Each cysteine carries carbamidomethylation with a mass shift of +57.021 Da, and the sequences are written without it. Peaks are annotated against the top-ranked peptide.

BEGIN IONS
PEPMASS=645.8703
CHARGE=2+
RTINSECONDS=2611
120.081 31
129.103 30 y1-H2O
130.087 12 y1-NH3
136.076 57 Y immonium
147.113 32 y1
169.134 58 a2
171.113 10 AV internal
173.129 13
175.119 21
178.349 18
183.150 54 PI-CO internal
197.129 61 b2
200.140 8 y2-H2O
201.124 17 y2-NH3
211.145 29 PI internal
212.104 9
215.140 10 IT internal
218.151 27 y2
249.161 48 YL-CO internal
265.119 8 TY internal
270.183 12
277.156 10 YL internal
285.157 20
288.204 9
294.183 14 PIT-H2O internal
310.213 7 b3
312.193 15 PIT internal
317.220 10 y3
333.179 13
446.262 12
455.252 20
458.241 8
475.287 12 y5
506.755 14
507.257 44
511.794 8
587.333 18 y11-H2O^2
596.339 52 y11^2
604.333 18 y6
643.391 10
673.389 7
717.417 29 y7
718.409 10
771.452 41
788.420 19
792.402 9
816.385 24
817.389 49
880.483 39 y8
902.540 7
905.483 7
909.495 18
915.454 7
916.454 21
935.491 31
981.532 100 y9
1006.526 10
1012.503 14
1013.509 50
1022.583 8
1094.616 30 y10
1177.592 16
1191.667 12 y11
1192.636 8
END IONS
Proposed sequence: VPITYLESAVAK 99%
Modifications: none; Theoretical neutral mass: 1289.7231 Da; Error: +2.3 ppm; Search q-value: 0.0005; Termini: one end was not made by the enzyme

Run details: Derived from Arabidopsis thaliana. Sample conditions: material: whole seedlings; time: 11 days old. Enzymatic digestion was performed using trypsin. MS instrument: Orbitrap Fusion Lumos | fragmentation: HCD.